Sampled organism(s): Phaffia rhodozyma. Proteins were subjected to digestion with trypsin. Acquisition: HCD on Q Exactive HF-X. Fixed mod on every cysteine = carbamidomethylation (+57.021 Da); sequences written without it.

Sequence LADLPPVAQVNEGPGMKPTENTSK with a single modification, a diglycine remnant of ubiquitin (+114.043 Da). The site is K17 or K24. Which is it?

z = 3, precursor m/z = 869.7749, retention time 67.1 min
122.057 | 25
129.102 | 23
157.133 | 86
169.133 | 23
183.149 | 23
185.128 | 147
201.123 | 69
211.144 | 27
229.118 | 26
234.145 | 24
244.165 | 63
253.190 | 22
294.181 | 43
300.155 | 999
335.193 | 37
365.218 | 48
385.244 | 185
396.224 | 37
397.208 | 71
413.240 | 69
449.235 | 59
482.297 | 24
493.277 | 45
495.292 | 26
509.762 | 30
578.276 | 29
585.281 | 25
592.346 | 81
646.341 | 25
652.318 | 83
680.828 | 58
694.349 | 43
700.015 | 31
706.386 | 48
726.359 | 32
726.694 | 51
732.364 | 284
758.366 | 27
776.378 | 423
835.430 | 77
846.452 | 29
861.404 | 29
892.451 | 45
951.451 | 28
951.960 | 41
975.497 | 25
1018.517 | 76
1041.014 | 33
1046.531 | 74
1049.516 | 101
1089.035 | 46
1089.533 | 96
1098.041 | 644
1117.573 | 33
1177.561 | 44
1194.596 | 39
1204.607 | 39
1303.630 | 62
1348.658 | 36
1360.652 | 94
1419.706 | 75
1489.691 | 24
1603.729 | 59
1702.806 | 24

The modification is on K17: LADLPPVAQVNEGPGMK[+114.0429]PTENTSK. K17, not K24, is consistent with y3 at 335.193, y5 at 578.276 and y7 at 776.378.

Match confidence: 99%
Assignments:
129.102 → y1-H2O
157.133 → a2
183.149 → internal-LP-CO
185.128 → b2
201.123 → internal-DL-CO
211.144 → internal-LP
229.118 → internal-DL
234.145 → y2
294.181 → internal-PPV
300.155 → b3
335.193 → y3
365.218 → internal-PPVA
385.244 → a4
396.224 → internal-PVAQ
397.208 → internal-ADLP
413.240 → b4
449.235 → y4
493.277 → internal-PPVAQ
495.292 → internal-PVAQV
509.762 → y8(2+)
578.276 → y5
592.346 → internal-PPVAQV
652.318 → y11(2+)
680.828 → y12(2+)
726.359 → internal-PGMK[+114.0429]PT
758.366 → y7-H2O
776.378 → y7
951.451 → y17(2+)
951.960 → y17(2+) isotope
1018.517 → y8
1049.516 → y19(2+)
1089.035 → y20-H2O(2+)
1089.533 → y20-NH3(2+)
1098.041 → y20(2+)
1303.630 → y11
1360.652 → y12
1489.691 → y13
1603.729 → y14
1702.806 → y15